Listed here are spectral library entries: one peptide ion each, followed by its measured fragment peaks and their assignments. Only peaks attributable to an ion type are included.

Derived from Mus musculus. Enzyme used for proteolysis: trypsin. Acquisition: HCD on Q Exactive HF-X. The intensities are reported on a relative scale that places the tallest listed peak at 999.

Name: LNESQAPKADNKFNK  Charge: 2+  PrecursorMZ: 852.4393
129.10[586] (y1-H2O)
147.11[111] (y1)
228.13[404] (b2)
244.09[148] (internal-NE)
261.16[438] (y2)
357.18[309] (b3)
408.22[291] (y3)
444.21[114] (b4)
626.28[161] (b6-NH3)
643.30[189] (b6)
650.36[290] (y5)
654.36[175] (internal-PKADNK)
674.36[297] (y12++)
738.88[192] (y13++)
779.38[163] (b14++)
787.39[146] (y14-NH3++)
795.89[182] (y14++)
843.43[247] (precursor-H2O++)
843.93[608] (precursor-NH3++)
1044.55[184] (y9-NH3)
1054.52[252] (b10)
1061.57[999] (y9)
1132.61[405] (y10)
1296.65[132] (b12)
1347.69[158] (y12)
1443.71[125] (b13)
Reliability: high, 99%

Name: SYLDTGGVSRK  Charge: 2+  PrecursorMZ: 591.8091
84.08[334] (Imm-K-NH3)
86.10[346] (Imm-L/I)
129.10[513] (y1-H2O)
130.09[175] (y1-NH3)
136.08[245] (Imm-Y)
147.11[301] (y1)
223.11[999] (a2)
251.10[613] (b2)
352.71[122] (y7++)
466.76[135] (y9++)
603.35[280] (y6)
704.40[291] (y7)
819.43[458] (y8)
932.51[215] (y9)
Reliability: high, 99%

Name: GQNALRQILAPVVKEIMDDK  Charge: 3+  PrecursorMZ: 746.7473
169.13[182] (internal-PV-CO)
186.09[227] (b2)
197.13[241] (internal-PV)
262.14[431] (y2)
441.25[202] (b8++)
587.31[504] (y10++)
621.29[185] (y5)
750.33[312] (y6)
768.41[325] (b7)
878.43[390] (y7)
881.49[448] (b8)
977.50[434] (y8)
994.59[285] (b9)
1065.62[999] (b10)
1173.62[642] (y10)
1244.67[262] (y11)
Reliability: high, 99%

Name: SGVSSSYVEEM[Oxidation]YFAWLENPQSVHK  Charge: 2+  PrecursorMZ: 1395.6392
266.16[124] (y2-H2O)
284.17[301] (y2)
313.15[88] (b4-H2O)
470.27[163] (y4)
487.21[93] (b6-H2O)
640.30[86] (a7)
650.28[198] (b7-H2O)
668.28[180] (b7)
695.38[999] (y6)
749.34[111] (b8-H2O)
767.36[141] (b8)
809.43[560] (y7)
896.40[113] (b9)
920.46[72] (y8-H2O)
938.47[474] (y8)
1025.45[141] (b10)
1051.55[727] (y9)
1172.48[100] (b11)
1237.63[719] (y10)
1308.67[651] (y11)
1335.53[91] (b12)
1363.64[108] (precursor-CH4SO++)
1455.74[463] (y12)
1553.65[72] (b14)
1618.80[332] (y13)
1701.84[151] (y14-CH4SO)
1765.84[172] (y14)
1830.89[141] (y15-CH4SO)
1894.90[172] (y15)
1959.93[222] (y16-CH4SO)
2023.93[338] (y16)
2058.99[107] (y17-CH4SO)
2123.00[141] (y17)
Reliability: high, 99%

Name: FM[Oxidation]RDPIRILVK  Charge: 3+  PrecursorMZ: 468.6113
120.08[783] (Imm-F)
129.10[999] (y1-H2O)
130.09[665] (y1-NH3)
147.11[760] (y1)
246.18[135] (y2)
419.80[811] (y7++)
447.28[575] (precursor-CH4SO+++)
466.74[167] (b7++)
502.24[658] (b4-CH4SO)
523.29[149] (b8++)
566.24[400] (b4)
579.83[500] (b9++)
593.41[161] (internal-PIRIL)
629.36[288] (b10++)
Reliability: high, 99%